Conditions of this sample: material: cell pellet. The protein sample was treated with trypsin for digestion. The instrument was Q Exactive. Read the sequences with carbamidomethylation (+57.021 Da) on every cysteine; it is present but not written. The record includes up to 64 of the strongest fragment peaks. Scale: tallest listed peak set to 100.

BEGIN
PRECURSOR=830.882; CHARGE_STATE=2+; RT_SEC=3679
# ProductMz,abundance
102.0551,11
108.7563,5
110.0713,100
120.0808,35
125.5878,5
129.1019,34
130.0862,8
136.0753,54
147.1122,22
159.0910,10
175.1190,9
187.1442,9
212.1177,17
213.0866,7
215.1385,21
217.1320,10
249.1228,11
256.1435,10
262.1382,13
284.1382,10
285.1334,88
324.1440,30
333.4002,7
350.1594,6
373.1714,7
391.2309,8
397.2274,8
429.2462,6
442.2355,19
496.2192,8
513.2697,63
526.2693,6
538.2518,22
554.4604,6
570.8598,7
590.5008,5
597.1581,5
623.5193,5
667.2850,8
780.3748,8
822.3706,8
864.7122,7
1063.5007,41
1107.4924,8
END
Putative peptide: HFTPDPWLEFEDK [very strong, 99%]
Formula: C79H105N17O23; Theoretical neutral mass: 1659.7569 Da; Observed mass: 1659.749 Da; Residues the ladder does not order: H1-F2, T3-D5, P6-W7, F10-E11
Assignments: {"y1+": 147.1122, "y2+": 262.1382, "y4+": 538.2518, "y5+": 667.2850, "y6+": 780.3748, "y8+": 1063.5007, "b2+": 285.1334, "y1-H2O+": 129.1019, "y1-NH3+": 130.0862, "y3-H2O+": 373.1714, "prec-NH3++": 822.3706, "int. PD": 213.0866, "int. FT": 249.1228, "int. PW-CO": 256.1435, "int. PW": 284.1382, "int. PDPW": 496.2192, "immonium E": 102.0551, "immonium H": 110.0713, "immonium F": 120.0808, "immonium W": 159.0910}